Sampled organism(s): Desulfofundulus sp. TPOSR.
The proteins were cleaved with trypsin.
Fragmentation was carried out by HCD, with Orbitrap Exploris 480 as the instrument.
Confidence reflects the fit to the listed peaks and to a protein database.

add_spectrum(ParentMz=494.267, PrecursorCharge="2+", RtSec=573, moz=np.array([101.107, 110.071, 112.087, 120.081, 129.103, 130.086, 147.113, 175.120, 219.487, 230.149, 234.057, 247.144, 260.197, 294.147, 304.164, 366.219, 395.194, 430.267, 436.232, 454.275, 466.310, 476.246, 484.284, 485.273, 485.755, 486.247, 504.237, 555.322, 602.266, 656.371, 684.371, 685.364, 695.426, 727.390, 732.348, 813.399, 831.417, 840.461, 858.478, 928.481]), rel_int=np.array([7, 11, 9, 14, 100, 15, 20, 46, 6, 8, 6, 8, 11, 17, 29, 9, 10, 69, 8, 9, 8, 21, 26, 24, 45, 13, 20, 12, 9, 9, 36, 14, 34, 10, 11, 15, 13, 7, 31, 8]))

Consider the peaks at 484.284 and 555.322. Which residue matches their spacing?
That is a gap of 71.038, so it matches alanine (A) (residue mass 71.037).

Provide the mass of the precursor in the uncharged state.
Result 986.519 Da; calc: (m/z − 1.00728) × 2.

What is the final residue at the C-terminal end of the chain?
R, arginine.

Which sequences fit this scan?
RVLDAEER (prob. 99%)

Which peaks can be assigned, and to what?
175.120 = y1+ +R, 304.164 = y2+ +E, 504.237 = y4+ +AE, 732.348 = y6+ +LD, 831.417 = y7+ +V, 484.284 = b4+, 555.322 = b5+ +A, 684.371 = b6+ +E, 813.399 = b7+ +E, 656.371 = a6+, 485.755 = prec-NH3++, 112.087 = Imm-R-NH3